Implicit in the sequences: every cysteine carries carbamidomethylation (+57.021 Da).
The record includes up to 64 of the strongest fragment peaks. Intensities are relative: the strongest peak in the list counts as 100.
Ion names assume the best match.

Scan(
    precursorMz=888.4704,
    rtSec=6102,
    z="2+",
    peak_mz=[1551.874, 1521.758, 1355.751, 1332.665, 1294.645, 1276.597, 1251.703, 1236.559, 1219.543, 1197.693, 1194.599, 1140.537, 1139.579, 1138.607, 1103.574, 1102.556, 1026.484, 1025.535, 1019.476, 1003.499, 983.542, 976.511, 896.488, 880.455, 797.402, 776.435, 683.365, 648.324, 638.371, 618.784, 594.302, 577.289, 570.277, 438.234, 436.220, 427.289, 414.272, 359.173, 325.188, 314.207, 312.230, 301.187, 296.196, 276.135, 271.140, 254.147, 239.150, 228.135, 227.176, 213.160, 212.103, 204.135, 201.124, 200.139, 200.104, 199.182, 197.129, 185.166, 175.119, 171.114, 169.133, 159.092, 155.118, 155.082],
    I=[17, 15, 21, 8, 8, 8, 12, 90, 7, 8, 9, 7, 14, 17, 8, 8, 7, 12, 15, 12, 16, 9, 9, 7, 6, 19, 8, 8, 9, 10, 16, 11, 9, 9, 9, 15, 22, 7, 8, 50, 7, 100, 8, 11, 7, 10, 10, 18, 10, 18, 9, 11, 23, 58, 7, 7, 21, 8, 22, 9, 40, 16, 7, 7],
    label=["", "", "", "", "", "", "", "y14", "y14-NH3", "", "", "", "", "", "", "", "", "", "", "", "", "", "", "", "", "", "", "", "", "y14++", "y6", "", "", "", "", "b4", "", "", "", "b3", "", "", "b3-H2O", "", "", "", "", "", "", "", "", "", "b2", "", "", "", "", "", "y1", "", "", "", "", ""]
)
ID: SLLLIPGTGGGTDAGYAGR (90%)
Mods: none; Calculated monoisotopic mass: 1774.9214 Da; Mass error: +2.7 ppm; Explained intensity: 24%; Bonds covered: 6 of 18; From protein: Glutamate carboxypeptidase, metallopeptidase (Rmet_4870, Q1LDP4); Observed mass: 1774.926 Da; Residues the ladder does not order: S1-L2, P6-D13, A14-G18

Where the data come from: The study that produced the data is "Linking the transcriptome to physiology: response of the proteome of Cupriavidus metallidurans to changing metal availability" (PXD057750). Source organism: Cupriavidus metallidurans CH34. Sample conditions: medium: Tris-buffered mineral salt medium with sodium gluconate. The digestion used trypsin. Spectra from Orbitrap Exploris 480, fragmentation method HCD.